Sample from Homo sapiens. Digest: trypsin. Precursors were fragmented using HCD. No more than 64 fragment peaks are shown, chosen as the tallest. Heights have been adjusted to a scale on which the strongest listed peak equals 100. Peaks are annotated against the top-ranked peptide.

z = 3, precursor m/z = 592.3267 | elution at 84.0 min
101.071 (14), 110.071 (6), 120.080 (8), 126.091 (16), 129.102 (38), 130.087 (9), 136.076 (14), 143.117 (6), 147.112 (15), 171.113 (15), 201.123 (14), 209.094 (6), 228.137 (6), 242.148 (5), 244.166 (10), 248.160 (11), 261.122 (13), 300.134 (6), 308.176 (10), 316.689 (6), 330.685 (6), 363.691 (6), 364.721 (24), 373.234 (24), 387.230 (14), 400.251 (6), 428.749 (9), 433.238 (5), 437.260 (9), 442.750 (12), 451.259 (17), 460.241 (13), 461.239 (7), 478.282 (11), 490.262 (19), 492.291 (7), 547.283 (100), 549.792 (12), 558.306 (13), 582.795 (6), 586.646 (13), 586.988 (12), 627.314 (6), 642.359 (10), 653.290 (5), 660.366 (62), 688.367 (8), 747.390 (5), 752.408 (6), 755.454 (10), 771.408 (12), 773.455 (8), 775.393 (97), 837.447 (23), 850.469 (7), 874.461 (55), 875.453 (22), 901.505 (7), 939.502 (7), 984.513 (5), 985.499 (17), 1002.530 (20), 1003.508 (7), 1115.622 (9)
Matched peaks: 147.11 = y1 +K; 248.16 = y2 +T; 433.24 = y4 +GQ; 490.26 = y5 +G; 547.28 = y6 +G; 775.39 = y8 +DI; 874.46 = y9 +V; 1002.53 = y10 +Q; 688.37 = y13^2 +PYI; 752.41 = y14^2 +K; 171.11 = b1 +[+42.0106]-K; 400.25 = b3 +TK; 660.37 = b5 +PY; 330.69 = b5^2; 773.46 = b6 +I; 387.23 = b6^2; 901.51 = b7 +Q; 451.26 = b7^2; 1115.62 = b9 +VD; 558.31 = b9^2; 129.10 = y1-H2O; 130.09 = y1-NH3; 984.51 = y10-H2O; 985.50 = y10-NH3; 642.36 = b5-H2O; 755.45 = b6-H2O; 442.75 = b7-NH3^2; 549.79 = b9-NH3^2; 143.12 = a1; 244.17 = a2; 586.65 = parent-NH3^3; 242.15 = int. IQ; 261.12 = int. PY; 101.07 = immonium Q; 136.08 = immonium Y
Peptide call: [+42.0106]-KTKPYIQVDIGGGQTK, confident, 99%
Mods: acetylation on the N-terminus
Formula: C79H131N21O25
Monoisotopic mass: 1773.9625 Da
Precursor mass error: -2.4 ppm
Observed mass: 1773.958 Da
Residues the ladder does not order: P4-Y5, G13-Q14